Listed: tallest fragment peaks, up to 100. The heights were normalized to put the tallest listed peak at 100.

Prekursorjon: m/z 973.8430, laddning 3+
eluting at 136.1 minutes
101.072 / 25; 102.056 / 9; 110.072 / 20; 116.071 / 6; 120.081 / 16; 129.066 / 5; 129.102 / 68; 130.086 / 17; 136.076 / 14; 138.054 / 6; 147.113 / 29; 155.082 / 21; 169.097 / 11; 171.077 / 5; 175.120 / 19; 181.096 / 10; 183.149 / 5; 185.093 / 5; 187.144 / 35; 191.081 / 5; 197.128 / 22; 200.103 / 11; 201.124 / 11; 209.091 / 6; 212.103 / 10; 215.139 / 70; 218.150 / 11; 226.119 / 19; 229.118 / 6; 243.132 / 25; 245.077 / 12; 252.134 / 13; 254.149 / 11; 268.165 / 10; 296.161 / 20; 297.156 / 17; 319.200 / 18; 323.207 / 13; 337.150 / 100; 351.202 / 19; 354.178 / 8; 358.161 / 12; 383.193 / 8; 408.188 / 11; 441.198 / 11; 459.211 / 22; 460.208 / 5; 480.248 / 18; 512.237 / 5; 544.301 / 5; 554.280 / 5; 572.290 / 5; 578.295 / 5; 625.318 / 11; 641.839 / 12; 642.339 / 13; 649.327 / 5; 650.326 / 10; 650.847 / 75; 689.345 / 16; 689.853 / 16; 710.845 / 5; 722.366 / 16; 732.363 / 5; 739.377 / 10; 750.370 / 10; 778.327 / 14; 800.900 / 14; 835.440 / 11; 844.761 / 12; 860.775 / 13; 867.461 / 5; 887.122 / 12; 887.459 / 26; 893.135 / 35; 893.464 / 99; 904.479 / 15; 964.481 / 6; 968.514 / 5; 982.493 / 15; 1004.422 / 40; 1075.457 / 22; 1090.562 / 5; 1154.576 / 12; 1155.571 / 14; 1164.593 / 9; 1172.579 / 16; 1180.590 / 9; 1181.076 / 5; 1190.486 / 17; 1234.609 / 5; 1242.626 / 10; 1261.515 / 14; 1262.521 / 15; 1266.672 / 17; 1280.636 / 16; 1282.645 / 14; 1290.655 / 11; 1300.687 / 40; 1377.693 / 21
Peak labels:
147.113: y1
218.150: y2
319.200: y3
904.479: y8
1090.562: y10
1300.687: y12
650.847: y12++
800.900: y15++
1290.655: y24++
860.775: y24+++
893.135: y25+++
243.132: b2
722.366: b7
964.481: b9
129.102: y1-H2O
130.086: y1-NH3
201.124: y2-NH3
544.301: y5-H2O
887.459: y8-NH3
641.839: y12-H2O++
642.339: y12-NH3++
1155.571: y21-NH3++
102.056: a1
215.139: a2
252.134: PPG internal
254.149: PGV internal
351.202: PPGV internal
358.161: VEE internal
383.193: PGVE internal
480.248: PPGVE internal
512.237: PGVEE internal
625.318: PGVEEL internal
101.072: imm. Q
893.464: y25+++ isotope
First choice: ELPPGVEELLNKGQDPLADRGEKDTAK - probable
Monoisotopic mass: 2918.4985 Da; Bond coverage: 11 of 26; From protein: Major vault protein (MVP, Q14764); Protein's organism: Homo sapiens; Observed mass: 2918.507 Da; Stretches of unproven order: E1-L2, P4-E7, E8-L9, L10-K12, G13-D15, P16-L17, A18-D19, R20-D24

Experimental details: Species: Homo sapiens. Recorded for this sample: material: fibroblast cells; treatment: interleukin 1-beta; extract: nuclear protein fraction; method: data-dependent LC-MS/MS, Q Exactive, label-free. Proteins were subjected to digestion with trypsin. Ion dissociation was performed by HCD.